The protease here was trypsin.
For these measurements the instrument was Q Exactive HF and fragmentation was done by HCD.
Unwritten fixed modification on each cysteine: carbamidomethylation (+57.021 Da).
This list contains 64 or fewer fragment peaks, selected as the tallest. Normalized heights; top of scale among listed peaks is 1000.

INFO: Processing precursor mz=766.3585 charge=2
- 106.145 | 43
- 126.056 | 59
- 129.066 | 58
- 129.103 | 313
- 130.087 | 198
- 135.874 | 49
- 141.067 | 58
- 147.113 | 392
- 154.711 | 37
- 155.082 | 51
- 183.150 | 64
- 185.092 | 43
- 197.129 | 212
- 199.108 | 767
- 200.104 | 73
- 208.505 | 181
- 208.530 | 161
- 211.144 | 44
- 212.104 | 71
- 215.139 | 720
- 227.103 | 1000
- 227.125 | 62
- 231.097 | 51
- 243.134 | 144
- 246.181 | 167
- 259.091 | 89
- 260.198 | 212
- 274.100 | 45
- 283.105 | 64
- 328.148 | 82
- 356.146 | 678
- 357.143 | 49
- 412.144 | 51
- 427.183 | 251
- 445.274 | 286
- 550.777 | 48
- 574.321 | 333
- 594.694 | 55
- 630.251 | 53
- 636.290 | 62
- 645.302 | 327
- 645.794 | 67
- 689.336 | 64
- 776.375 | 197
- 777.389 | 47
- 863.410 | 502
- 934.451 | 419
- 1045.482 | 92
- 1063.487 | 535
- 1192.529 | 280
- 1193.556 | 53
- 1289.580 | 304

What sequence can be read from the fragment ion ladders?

A neutral mass of 1530.702 Da follows from the precursor at m/z 766.3585 with charge 2+.

Series: y; read from: C-terminus; start: water plus a proton (19.018):
y1 147.113: +128.095 = K
y2 260.198: +113.085 = L/I
y4 445.274: +185.076 = a gap consistent with A + N, or G + Q
y5 574.321: +129.047 = E
y6 689.336: +115.015 = D
y7 776.375: +87.039 = S
y8 863.410: +87.035 = S
y9 934.451: +71.041 = A
y10 1063.487: +129.036 = E
y11 1192.529: +129.042 = E
y12 1289.580: +97.051 = P
Gap between the last y ion and the whole peptide (MH+): 242.13 = a gap consistent with E + L/I, or K + N

These singly charged ions give only part of the sequence: (242.13 Da)PEEASSDE(185.076 Da)LK. L is written for L/I.

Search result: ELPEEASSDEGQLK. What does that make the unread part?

242.13: EL, 242.127 by calculation
185.076: GQ, 185.080 by calculation
Its calculated mass is 1530.705 Da, and the precursor gives 1530.702.

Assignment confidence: near certain, 99%
Peak identities:
mz,ion
129.10,y1-H2O+
130.09,y1-NH3+
147.11,y1+
183.15,internal LP-CO
199.11,internal PE-CO
211.14,internal LP
215.14,a2+
227.10,internal PE
231.10,internal EE-CO
243.13,b2+
259.09,internal EE
260.20,y2+
356.15,internal PEE
427.18,internal PEEA
445.27,y4+
574.32,y5+
636.29,y12-H2O++
645.30,y12++
689.34,y6+
776.38,y7+
863.41,y8+
934.45,y9+
1045.48,y10-H2O+
1063.49,y10+
1192.53,y11+
1289.58,y12+